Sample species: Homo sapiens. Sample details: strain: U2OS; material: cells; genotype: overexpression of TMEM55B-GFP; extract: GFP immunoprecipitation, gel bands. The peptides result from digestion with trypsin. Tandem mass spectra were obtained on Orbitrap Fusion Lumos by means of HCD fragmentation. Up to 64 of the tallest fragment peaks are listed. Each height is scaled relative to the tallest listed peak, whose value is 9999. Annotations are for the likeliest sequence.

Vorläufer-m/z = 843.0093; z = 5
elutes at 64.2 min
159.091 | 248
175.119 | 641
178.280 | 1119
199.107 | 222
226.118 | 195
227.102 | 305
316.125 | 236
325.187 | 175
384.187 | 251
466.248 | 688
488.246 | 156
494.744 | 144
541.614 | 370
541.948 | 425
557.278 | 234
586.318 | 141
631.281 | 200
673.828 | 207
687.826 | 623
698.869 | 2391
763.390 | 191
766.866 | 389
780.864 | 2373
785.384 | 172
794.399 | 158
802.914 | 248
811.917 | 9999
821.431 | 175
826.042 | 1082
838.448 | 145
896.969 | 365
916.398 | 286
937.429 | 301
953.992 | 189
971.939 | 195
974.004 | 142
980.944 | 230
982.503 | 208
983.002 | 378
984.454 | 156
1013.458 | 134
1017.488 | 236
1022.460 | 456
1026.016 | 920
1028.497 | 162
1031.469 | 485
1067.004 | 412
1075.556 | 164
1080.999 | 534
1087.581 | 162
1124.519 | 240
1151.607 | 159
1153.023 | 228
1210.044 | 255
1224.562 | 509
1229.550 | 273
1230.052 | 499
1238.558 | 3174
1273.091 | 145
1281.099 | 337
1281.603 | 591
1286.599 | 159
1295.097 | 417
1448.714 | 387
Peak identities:
175.119 y1 +R
488.246 y4 +PTD
838.448 y7 +PPR
586.318 y10²⁺ +VYA
698.869 y12²⁺ +PQ
466.248 y12³⁺
763.390 y13²⁺ +E
811.917 y14²⁺ +P
541.614 y14³⁺
896.969 y16²⁺ +GI
953.992 y17²⁺ +N
982.503 y18²⁺ +G
1026.016 y19²⁺ +S
1075.556 y20²⁺ +V
557.278 b4
631.281 b11²⁺
687.826 b12²⁺ +L
780.864 b13²⁺ +W
937.429 b16²⁺ +PSE
980.944 b17²⁺ +S
1031.469 b18²⁺ +T
1080.999 b19²⁺ +V
1124.519 b20²⁺ +S
1153.023 b21²⁺ +G
1210.044 b22²⁺ +N
1238.558 b23²⁺ +G
826.042 b23³⁺
1295.097 b24²⁺ +I
821.431 y7-NH3
802.914 y14-H2O²⁺
971.939 b17-H2O²⁺
1022.460 b18-H2O²⁺
1229.550 b23-H2O²⁺
1230.052 b23-NH3²⁺
1286.599 b24-NH3²⁺
199.107 PT internal
226.118 PQ internal
227.102 PE internal
316.125 SGNG internal
325.187 PQV internal
159.091 imm(W)
541.948 y14³⁺ M+1
983.002 y18²⁺ M+1
Candidates:
#1 RREDALSSEGC[+57.0215]LWPSESTVSGNGIPEPQVYAPPRPTDR (prob. 0.99)
PTMs: carbamidomethylation on C11; Matched intensity: 83%; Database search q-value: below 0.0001; Organism: Homo sapiens; Neutral mass: 4210.010 Da; Order not fixed by the main ion series: R1-D4, A5-C11, P14-E16, P27-Q28, V29-A31, P32-R34, P35-D37